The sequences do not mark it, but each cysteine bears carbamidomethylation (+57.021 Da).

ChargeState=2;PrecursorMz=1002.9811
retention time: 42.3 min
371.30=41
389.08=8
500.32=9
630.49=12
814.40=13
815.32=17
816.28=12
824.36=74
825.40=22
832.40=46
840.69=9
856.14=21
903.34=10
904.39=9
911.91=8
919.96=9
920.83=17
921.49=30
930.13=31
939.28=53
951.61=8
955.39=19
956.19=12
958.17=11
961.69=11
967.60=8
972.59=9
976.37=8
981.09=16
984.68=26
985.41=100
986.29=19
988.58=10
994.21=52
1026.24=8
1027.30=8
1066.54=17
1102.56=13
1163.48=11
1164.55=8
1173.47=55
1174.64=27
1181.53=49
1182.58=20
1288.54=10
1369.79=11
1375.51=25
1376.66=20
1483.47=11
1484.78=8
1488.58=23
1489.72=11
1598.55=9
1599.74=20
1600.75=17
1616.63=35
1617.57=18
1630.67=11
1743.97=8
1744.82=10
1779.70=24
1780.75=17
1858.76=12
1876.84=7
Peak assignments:
b3	389.08
b7-H2O	814.40
b7-NH3	815.32
y7	824.36
y7 iso1	825.40
b7	832.40
b8	903.34
b16++ or y16-H2O++	930.13
y8	939.28
precursor-H2O++	994.21
b9	1066.54
y9	1102.56
b10-H2O	1163.48
y10	1173.47
y10 iso1	1174.64
b10	1181.53
b10 iso1	1182.58
y11	1288.54
y12	1375.51
y12 iso1	1376.66
b13	1483.47
y13	1488.58
y13 iso1	1489.72
y14	1616.63
y14 iso1	1617.57
b14	1630.67
y15	1779.70
y15 iso1	1780.75
b16	1858.76
y16	1876.84
Suggested sequence: KPYQLSDAYDSTNFLDK (prob. 99%)
Elemental formula: C90H133N21O31
Mass error: +0.0 ppm
Matched intensity: 58%
Cleavage: one end was not made by the enzyme
Residues the ladder does not order: S11-N13, L15-D16

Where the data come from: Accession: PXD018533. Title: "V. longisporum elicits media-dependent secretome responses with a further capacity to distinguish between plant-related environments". Sample organism: Verticillium longisporum. Supernatant proteins precipitated with TCA/acetone, separated by 12% SDS-PAGE, lanes cut into ten slices, in-gel trypsin digestion; C18 PepMap nano-LC with LTQ Velos Pro MS/MS; Proteome Discoverer Sequest/Mascot search, spectral counting. Sample conditions: strain: Vl43; material: culture supernatant (exoproteome); medium: simulated xylem medium; time: 4 days in test medium after 4 days pre-culture. Digestion of the proteins employed trypsin. The peptide ions were fragmented by CID; the mass spectrometer was LTQ Orbitrap Velos. MS2 resolution: low (0.5 m/z tolerance).